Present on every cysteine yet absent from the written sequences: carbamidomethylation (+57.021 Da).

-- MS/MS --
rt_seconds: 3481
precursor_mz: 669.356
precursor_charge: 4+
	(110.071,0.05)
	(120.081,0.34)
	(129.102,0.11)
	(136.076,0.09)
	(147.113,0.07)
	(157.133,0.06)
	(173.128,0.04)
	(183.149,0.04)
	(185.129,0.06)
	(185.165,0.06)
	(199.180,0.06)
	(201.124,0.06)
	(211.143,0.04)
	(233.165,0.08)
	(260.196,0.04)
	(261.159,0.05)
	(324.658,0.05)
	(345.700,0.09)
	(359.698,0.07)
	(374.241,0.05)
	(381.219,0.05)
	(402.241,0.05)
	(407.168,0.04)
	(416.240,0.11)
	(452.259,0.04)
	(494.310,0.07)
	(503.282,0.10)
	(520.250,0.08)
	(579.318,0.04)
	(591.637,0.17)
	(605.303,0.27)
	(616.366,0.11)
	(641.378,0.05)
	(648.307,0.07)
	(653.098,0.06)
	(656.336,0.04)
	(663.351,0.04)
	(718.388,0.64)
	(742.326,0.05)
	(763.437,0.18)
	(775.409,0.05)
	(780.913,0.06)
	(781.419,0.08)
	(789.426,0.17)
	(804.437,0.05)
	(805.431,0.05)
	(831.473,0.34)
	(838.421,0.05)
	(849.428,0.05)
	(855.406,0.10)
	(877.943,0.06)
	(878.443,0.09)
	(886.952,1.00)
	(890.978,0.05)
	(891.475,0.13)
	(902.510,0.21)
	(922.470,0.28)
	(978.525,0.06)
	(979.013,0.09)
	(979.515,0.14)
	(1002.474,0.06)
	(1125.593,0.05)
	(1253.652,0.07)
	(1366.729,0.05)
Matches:
#1 ARETFLLAPDGHLQFSQFLENLK | 99%
Backbone bonds with an ion: 16 of 22; Residues the ladder does not order: A1-F5, G11-H12, S16-Q17
Fragment annotation: 110.07 Imm-H; 120.08 Imm-F; 129.10 y1-H2O; 147.11 y1; 157.13 internal LA-CO; 185.13 internal LA; 233.17 internal FL-CO; 260.20 y2; 261.16 internal FL; 359.70 b6^2; 374.24 y3; 407.17 internal PDGH; 416.24 b7^2; 503.28 y4; 520.25 internal PDGHL; 591.64 y15^3; 605.30 b5; 616.37 y5; 648.31 internal PDGHLQ; 718.39 b6; 763.44 y6; 775.41 b14^2; 780.91 y13^2; 781.42 y13^2 13C; 831.47 b7; 838.42 y14^2; 877.94 y15-H2O^2; 878.44 y15-NH3^2; 886.95 y15^2; 902.51 b8; 922.47 y16^2; 978.53 y8; 979.01 y17^2; 979.52 y17^2 13C; 1125.59 y9; 1253.65 y10; 1366.73 y11

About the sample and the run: The sample: run type: standard. Frag. method: HCD. Material: synthetic peptides.